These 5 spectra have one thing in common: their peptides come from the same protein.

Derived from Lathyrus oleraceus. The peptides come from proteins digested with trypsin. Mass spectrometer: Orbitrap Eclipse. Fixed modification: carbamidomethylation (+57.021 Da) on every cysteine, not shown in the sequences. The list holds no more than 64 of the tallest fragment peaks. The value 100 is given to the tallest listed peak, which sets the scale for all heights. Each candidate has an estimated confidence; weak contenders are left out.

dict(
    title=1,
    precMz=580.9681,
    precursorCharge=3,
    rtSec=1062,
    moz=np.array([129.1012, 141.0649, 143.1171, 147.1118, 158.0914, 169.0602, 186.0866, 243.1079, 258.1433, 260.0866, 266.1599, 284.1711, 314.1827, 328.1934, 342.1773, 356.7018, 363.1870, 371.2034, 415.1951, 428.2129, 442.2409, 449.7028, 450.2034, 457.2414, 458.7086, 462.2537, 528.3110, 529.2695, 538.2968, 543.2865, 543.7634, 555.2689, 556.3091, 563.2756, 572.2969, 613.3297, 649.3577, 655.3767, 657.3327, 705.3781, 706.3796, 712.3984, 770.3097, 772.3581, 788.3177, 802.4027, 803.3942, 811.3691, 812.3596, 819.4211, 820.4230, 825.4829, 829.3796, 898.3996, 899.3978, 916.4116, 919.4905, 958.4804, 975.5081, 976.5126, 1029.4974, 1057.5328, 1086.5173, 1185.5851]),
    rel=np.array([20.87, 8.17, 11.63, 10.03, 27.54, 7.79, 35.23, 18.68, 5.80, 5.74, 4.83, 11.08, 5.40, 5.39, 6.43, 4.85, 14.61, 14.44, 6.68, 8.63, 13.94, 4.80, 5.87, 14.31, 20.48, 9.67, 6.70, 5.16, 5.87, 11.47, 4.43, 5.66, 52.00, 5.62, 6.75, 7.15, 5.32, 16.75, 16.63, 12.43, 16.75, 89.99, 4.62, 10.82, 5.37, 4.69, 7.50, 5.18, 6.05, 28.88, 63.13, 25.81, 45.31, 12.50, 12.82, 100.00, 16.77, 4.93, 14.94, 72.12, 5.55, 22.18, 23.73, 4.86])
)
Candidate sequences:
1) KAGAEVVGISGDNTASHK (almost certain, 99%)
Fragment annotation: 916.41 y9 | 712.40 b8 | 556.31 b6 | 829.38 y8 | 825.48 b9 | 1086.52 y11 | 129.10 y1-H2O | 458.71 y9 2+ | 655.38 b7 | 657.33 y6 | 371.20 y3 | 457.24 b5 | 442.24 y4 | 899.40 y9-H2O iso1 | 898.40 y9-H2O | 543.29 y5 | 284.17 y2 | 772.36 y7 | 147.11 y1 | 528.31 a6 | 415.20 y8 2+ | 812.36 y8-NH3 | 538.30 b6-H2O | 258.14 GIS internal | 260.09 SGD internal | 1029.50 y10 | 811.37 y8-H2O | 1185.59 y12 | 356.70 b8 2+ | 266.16 y2-H2O | 449.70 y9-H2O 2+ | 543.76 y11 2+
Further peaks fit a co-eluting peptide: NAGVNGSVVSEK (2+), giving 186.09 b2 | 243.11 b3 | 342.18 b4 | 363.19 y3 | 462.25 y4 | 705.38 y7 | 819.42 y8 | 975.51 y10

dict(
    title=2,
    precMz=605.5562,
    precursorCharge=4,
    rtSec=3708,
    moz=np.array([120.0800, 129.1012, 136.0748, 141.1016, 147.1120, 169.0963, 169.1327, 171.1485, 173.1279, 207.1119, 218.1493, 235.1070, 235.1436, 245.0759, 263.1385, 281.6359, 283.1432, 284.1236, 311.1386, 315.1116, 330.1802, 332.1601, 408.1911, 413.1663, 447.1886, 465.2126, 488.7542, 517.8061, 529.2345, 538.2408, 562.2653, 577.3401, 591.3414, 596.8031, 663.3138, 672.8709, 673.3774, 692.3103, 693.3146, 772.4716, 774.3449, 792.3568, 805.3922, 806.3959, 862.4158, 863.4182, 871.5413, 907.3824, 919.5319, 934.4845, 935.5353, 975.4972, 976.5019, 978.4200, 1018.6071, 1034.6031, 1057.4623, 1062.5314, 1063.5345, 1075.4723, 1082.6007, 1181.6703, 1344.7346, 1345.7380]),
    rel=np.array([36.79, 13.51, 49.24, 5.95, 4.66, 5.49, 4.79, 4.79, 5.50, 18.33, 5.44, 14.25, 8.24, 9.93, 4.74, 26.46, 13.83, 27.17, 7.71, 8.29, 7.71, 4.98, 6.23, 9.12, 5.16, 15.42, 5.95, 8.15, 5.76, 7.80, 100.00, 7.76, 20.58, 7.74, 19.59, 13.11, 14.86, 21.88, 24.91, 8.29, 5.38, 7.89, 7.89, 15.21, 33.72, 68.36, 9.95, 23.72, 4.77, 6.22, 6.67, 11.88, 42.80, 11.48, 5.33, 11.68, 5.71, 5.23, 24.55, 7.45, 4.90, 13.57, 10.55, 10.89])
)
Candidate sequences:
1) YKGKPVVVYFYPADETPGCTK (almost certain, 99%)
Fragment annotation: 562.27 y5 | 136.07 Y immonium | 120.08 F immonium | 284.12 PAD internal | 281.64 y5 2+ | 907.38 y8 | 591.34 b10 2+ | 663.31 y6 | 465.21 y4 | 673.38 b11 2+ iso1 | 283.14 YF-CO internal | 1181.67 b10 | 129.10 y1-H2O | 672.87 b11 2+ | 1034.60 b9 | 978.42 y9 | 1345.74 b11 iso1 | 1344.73 b11 | 871.54 b8 | 245.08 DE internal | 413.17 PADE internal | 315.11 PGC internal | 772.47 b7 | 235.14 VY-CO internal | 517.81 b9 2+ | 792.36 y7 | 538.24 y10 2+ | 311.14 YF internal | 1075.47 y10 | 408.19 y3 | 141.10 PA-CO internal | 529.23 y10-H2O 2+ | 1057.46 y10-H2O | 169.10 PA internal | 774.34 y7-H2O | 447.19 YPAD internal | 332.16 y6 2+ | 263.14 VY internal | 147.11 y1

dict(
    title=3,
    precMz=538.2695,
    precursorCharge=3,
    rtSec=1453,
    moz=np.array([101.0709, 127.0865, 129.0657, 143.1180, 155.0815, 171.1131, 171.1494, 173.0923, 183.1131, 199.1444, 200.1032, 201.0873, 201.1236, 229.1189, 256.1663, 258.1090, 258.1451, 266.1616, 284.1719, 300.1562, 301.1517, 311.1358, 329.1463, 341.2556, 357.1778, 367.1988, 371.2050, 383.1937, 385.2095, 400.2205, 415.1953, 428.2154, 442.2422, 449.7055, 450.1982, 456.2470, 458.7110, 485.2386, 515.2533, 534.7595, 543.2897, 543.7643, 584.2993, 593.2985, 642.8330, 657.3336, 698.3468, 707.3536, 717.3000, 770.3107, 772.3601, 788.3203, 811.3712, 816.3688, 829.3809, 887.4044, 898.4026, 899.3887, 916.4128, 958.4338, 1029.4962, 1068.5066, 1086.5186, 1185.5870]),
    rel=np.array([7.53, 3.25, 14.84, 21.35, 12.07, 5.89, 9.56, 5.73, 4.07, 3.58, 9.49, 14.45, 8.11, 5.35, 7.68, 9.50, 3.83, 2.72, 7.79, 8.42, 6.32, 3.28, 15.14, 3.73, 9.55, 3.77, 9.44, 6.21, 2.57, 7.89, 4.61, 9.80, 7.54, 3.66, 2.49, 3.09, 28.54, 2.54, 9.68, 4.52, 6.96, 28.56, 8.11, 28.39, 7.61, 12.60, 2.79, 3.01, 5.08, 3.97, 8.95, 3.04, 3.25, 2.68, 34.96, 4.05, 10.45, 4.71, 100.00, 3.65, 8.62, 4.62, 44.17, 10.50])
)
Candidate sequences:
1) AGAEVVGISGDNTASHK (almost certain, 99%)
Fragment annotation: 916.41 y9 | 1086.52 y11 | 829.38 y8 | 543.76 y11 2+ | 458.71 y9 2+ | 593.30 y12 2+ | 143.12 GI-CO internal | 329.15 b4 | 129.07 b2 | 201.09 AE internal | 657.33 y6 | 155.08 TA-H2O internal | 1185.59 y12 | 898.40 y9-H2O | 428.22 b5 | 515.25 y10 2+ | 171.15 VV-CO internal | 357.18 GAEV internal | 258.11 GAE internal | 200.10 b3 | 371.21 y3 | 772.36 y7 | 1029.50 y10 | 300.16 AEV internal | 201.12 IS internal | 584.30 b7 | 400.22 a5 | 284.17 y2 | 256.17 VVG internal | 642.83 y13 2+ | 442.24 y4 | 101.07 a2 | 543.29 y5 | 301.15 a4 | 171.11 GI internal | 173.09 TA internal | 229.12 EV internal | 899.39 y9-NH3 | 1068.51 y11-H2O | 415.20 y8 2+ | 534.76 y11-H2O 2+ | 183.11 IS-H2O internal | 258.15 GIS internal | 449.71 y9-H2O 2+ | 199.14 VV internal | 311.14 b4-H2O | 811.37 y8-H2O | 707.35 y14 2+ | 698.35 y14-H2O 2+ | 266.16 y2-H2O | 385.21 EVVG internal | 450.20 y9-NH3 2+

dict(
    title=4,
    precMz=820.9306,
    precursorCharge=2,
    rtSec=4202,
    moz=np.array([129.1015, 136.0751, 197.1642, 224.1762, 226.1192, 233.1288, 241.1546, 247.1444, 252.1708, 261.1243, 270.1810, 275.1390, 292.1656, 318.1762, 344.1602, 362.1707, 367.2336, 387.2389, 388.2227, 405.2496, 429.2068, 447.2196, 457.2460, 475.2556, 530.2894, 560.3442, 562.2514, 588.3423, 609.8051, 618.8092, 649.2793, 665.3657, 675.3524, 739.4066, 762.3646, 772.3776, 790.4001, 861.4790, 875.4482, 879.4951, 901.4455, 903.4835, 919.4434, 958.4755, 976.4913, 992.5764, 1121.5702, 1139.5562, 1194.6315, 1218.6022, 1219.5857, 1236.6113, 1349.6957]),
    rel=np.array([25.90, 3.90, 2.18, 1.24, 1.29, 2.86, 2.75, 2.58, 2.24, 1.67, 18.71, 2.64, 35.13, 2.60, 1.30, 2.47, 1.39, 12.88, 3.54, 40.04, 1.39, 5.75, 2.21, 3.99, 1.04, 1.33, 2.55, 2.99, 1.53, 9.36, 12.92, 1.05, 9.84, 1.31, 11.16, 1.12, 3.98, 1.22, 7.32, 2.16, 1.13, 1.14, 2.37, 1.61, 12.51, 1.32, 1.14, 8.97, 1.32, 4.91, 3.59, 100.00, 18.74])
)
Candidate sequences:
1) YKLPYTLLSDEGNK (almost certain, 99%)
Fragment annotation: 1236.61 y11 | 405.25 b3 | 292.17 b2 | 129.10 y1-H2O | 1349.70 y12 | 649.28 y6 | 387.24 b3-H2O | 976.49 y9 | 762.36 y7 | 675.35 y12 2+ | 618.81 y11 2+ | 1139.56 y10 | 875.45 y8 | 447.22 y4 | 1218.60 y11-H2O | 475.26 LPYT internal | 136.08 Y immonium | 1219.59 y11-NH3 | 388.22 b3-NH3 | 588.34 PYTLL internal | 233.13 PY-CO internal | 275.14 b2-NH3 | 318.18 y3 | 562.25 y5 | 362.17 PYT internal | 879.50 b7 | 261.12 PY internal | 958.48 y9-H2O | 609.81 y11-H2O 2+ | 429.21 y4-H2O | 1194.63 b10 | 992.58 b8 | 739.41 y13 2+ | 344.16 PYT-H2O internal | 861.48 b7-H2O | 665.37 b5

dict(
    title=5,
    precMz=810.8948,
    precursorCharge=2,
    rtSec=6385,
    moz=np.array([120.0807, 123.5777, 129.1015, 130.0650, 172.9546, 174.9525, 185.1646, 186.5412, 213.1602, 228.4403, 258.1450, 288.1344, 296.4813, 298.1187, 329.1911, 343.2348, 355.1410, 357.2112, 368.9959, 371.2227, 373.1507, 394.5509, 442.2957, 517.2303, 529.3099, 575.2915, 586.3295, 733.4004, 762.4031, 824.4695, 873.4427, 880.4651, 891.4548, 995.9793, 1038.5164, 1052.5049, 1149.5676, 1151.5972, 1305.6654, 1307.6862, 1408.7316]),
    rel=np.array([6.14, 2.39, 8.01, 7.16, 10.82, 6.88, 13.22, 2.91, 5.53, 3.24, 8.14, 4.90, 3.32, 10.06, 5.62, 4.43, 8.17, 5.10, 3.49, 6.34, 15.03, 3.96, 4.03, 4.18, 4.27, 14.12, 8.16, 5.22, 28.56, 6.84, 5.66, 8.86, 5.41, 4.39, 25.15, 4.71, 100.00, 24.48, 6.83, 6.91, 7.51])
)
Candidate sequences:
1) EWGVPGDFFGSLPGR (almost certain, 99%)
Fragment annotation: 1149.57 y11 | 373.15 b3 | 575.29 y11 2+ | 298.12 b2-H2O | 880.47 y8 | 355.14 b3-H2O | 586.33 y6 | 258.15 GSL internal | 1305.67 y13 | 120.08 F immonium | 329.19 y3 | 733.40 y7 | 288.13 a2 | 1052.50 y10 | 529.31 y5

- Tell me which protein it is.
  Peroxiredoxin Q, chloroplastic (KIW84_040684, A0A9D5AKE0, Pisum sativum).

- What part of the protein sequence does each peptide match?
  YKGKPVVVYFYPADETPGCTK (100-120), KAGAEVVGISGDNTASHK (134-151), AGAEVVGISGDNTASHK (135-151), YKLPYTLLSDEGNK (157-170), EWGVPGDFFGSLPGR (174-188).

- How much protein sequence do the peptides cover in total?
  The peptides cover 68 of the 223 residues, i.e. 30%.